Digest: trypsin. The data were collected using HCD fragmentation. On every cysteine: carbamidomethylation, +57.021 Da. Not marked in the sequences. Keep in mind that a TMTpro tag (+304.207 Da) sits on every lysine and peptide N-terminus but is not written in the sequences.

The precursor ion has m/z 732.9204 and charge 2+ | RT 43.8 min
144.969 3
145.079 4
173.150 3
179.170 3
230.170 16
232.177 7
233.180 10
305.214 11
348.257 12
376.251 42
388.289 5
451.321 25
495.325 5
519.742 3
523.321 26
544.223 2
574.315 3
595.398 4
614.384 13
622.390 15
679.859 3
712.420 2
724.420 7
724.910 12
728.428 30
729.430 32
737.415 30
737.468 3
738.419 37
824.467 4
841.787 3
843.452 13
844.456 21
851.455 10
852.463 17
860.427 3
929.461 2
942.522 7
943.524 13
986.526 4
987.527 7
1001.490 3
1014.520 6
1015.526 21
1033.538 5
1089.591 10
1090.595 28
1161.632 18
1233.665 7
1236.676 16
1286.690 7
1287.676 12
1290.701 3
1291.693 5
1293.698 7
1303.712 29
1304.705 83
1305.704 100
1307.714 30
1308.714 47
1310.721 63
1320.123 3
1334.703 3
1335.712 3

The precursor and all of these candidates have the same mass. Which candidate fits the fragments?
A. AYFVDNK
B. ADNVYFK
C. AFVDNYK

C; AFVDNYK. Ion matches (b and y): 4 for A, 4 for B and 12 for C.

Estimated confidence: 0.99
Explained peaks: 451.321 -> y1, 614.384 -> y2, 728.428 -> y3, 843.452 -> y4, 942.522 -> y5, 1089.591 -> y6, 376.251 -> b1, 523.321 -> b2, 622.390 -> b3, 737.415 -> b4, 851.455 -> b5, 1014.520 -> b6, 348.257 -> a1, 495.325 -> a2, 986.526 -> a6, 305.214 -> tag ion